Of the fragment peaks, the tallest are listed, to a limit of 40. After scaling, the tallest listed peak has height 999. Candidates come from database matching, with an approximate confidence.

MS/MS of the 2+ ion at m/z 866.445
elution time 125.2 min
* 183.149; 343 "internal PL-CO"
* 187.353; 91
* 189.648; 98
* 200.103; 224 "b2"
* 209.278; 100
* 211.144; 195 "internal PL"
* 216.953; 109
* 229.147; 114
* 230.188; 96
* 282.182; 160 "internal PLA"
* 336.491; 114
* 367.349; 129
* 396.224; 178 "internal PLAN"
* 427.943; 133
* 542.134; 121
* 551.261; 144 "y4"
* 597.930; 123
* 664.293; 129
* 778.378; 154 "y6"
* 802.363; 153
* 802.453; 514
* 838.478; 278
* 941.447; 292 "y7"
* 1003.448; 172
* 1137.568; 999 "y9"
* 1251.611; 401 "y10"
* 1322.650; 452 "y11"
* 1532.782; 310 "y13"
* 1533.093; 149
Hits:
- AQPLANPVYNINFDR (0.99)
Bonds covered: 7 of 14
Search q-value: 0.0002
Protein: Uncharacterized protein (CT1804, Q8KBI3)
Organism: Chlorobaculum tepidum
Measured neutral mass: 1730.875 Da
Specificity: one end was not made by the enzyme
Order not fixed by the main ion series: A1-Q2, P3-L4, P7-V8, N10-I11, N12-R15

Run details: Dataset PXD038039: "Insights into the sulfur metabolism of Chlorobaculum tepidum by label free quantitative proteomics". The sample under study is from Chlorobaculum tepidum TLS. Recorded for this sample: material: whole cell lysate; time: 40 hours post incubation. The digestion used trypsin. Fragmentation was done with HCD.